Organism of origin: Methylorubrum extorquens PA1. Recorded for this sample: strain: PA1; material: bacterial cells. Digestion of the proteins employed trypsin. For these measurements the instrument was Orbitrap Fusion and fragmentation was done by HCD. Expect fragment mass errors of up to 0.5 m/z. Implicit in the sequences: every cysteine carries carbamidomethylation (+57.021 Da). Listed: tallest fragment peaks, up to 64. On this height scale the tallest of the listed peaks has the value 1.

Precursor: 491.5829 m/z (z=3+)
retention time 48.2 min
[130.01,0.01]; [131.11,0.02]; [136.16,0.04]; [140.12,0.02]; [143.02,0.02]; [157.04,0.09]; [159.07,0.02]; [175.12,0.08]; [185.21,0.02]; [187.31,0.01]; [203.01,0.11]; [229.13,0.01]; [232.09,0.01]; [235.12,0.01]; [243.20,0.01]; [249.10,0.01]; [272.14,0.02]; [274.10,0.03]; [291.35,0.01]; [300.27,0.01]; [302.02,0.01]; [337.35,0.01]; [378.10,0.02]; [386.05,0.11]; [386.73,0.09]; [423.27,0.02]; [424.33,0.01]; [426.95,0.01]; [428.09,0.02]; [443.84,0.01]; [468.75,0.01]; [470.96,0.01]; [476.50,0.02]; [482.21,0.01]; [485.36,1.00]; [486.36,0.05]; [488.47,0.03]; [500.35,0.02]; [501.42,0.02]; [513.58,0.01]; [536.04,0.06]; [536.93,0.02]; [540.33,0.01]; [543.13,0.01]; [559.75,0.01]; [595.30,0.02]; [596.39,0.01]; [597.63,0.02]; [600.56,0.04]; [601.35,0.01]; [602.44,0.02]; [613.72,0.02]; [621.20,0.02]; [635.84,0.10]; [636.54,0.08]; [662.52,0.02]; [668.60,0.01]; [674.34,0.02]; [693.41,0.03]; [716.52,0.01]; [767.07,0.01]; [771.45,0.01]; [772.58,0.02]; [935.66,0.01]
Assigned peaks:
157.04 → y1-H2O
175.12 → y1
203.01 → b2
274.10 → b3
476.50 → y8-H2O++
485.36 → y8++
488.47 → y4
600.56 → y10++
635.84 → y11++
693.41 → y12++
Peptide: SDADDPRDLVLTR
How sure: 99%
PTMs: none; Molecular formula: C60H101N19O24; Cleavages seen: 6 of 12; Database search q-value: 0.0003